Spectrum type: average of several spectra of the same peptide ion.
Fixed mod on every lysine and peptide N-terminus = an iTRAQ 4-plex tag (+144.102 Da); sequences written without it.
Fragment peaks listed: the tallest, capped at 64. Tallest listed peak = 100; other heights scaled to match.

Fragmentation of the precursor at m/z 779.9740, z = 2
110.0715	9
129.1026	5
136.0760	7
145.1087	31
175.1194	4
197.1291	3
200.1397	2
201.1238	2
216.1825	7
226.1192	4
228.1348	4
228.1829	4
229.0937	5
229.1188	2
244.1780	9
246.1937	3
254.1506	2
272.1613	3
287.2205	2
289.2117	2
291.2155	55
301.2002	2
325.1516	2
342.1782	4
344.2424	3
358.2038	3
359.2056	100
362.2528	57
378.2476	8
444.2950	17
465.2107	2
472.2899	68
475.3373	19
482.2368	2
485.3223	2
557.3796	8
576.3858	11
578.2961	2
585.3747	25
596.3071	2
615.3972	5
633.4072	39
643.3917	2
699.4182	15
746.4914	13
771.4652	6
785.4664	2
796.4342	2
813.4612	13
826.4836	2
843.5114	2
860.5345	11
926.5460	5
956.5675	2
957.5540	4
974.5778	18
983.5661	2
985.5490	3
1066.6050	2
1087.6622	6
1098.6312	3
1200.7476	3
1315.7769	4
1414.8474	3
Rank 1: VDLINNLGTIAK
Estimated probability: 99%
PTMs: only the fixed ones
Molecular formula: C64[13C]6H123N17[15N]2O20
Intensity explained: 88%
Bonds covered: 11 of 11
What each peak is: {"145.1087": "tag ion", "200.1397": "internal IN-CO", "201.1238": "internal DL-CO", "216.1825": "a1", "228.1348": "internal IN", "229.0937": "internal NN", "229.1188": "internal DL", "244.1780": "b1", "254.1506": "internal LGT-H2O", "272.1613": "internal LGT", "291.2155": "y1", "342.1782": "internal INN", "344.2424": "y2-H2O", "359.2056": "b2", "362.2528": "y2", "444.2950": "a3", "472.2899": "b3", "475.3373": "y3", "557.3796": "a4", "576.3858": "y4", "585.3747": "b4", "615.3972": "y5-H2O", "633.4072": "y5", "699.4182": "b5", "746.4914": "y6", "771.4652": "precursor-NH3^2+", "785.4664": "a6", "796.4342": "b6-NH3", "813.4612": "b6", "843.5114": "y7-NH3", "860.5345": "y7", "926.5460": "b7", "956.5675": "y8-H2O", "957.5540": "y8-NH3", "974.5778": "y8", "983.5661": "b8", "1066.6050": "b9-H2O", "1087.6622": "y9", "1200.7476": "y10", "1315.7769": "y11"}

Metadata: The sample was prepared from Plasmodium falciparum. Fragmentation mode: HCD.